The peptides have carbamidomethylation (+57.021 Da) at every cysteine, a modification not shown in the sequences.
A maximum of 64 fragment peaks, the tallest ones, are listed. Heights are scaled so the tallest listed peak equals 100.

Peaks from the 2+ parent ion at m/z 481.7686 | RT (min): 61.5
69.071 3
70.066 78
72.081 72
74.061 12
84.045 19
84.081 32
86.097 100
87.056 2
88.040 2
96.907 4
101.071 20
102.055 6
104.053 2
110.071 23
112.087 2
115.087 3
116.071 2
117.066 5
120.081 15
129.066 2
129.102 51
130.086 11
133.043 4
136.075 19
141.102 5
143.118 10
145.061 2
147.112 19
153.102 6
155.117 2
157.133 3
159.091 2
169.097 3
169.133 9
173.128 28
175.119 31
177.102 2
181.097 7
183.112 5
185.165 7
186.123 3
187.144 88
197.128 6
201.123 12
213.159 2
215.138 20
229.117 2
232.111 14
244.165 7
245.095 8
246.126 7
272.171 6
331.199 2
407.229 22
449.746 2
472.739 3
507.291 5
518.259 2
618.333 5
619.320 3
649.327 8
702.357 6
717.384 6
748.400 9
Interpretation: TLVNQPYK
Chance of being right: 0.98
Formula: C44H71N11O13
Theoretical neutral mass: 961.5233 Da
Precursor mass error: -0.7 ppm
Matched intensity: 68%
Labelled peaks:
69.071 3 ?
70.066 78 Imm-P
72.081 72 Imm-V
74.061 12 a(1)
84.045 19 Imm-Q-NH3
84.081 32 Imm-K-NH3
86.097 100 Imm-L/I
87.056 2 Imm-N
88.040 2 ?
96.907 4 ?
101.071 20 Imm-Q
102.055 6 ?
104.053 2 ?
110.071 23 ?
112.087 2 ?
115.087 3 ?
116.071 2 ?
117.066 5 ?
120.081 15 ?
129.066 2 ?
129.102 51 y(1)-H2O
130.086 11 y(1)-NH3
133.043 4 ?
136.075 19 Imm-Y
141.102 5 ?
143.118 10 ?
145.061 2 ?
147.112 19 y(1)
153.102 6 ?
155.117 2 ?
157.133 3 ?
159.091 2 ?
169.097 3 ?
169.133 9 ?
173.128 28 ?
175.119 31 ?
177.102 2 ?
181.097 7 ?
183.112 5 ?
185.165 7 int(LV-CO)
186.123 3 ?
187.144 88 a(2)
197.128 6 b(2)-H2O
201.123 12 ?
213.159 2 int(LV)
215.138 20 b(2)
229.117 2 ?
232.111 14 ?
244.165 7 ?
245.095 8 ?
246.126 7 ?
272.171 6 ?
331.199 2 ?
407.229 22 y(3)
449.746 2 ?
472.739 3 ?
507.291 5 ?
518.259 2 y(4)-NH3
618.333 5 ?
619.320 3 ?
649.327 8 y(5)
702.357 6 ?
717.384 6 ?
748.400 9 y(6)

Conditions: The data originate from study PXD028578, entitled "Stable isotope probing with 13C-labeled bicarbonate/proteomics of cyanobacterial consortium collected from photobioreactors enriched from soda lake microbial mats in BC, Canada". The sample: organism: cyanobacterial consortium (Candidatus Phormidium alkaliphilum with heterotrophic bacteria); material: cell pellet; treatment: 13C-bicarbonate (2% 13C); setting: stirred photobioreactor, 16:8 h light:dark. Protein digestion was performed with trypsin. Peptides were fragmented with HCD and the spectra were recorded on Q Exactive.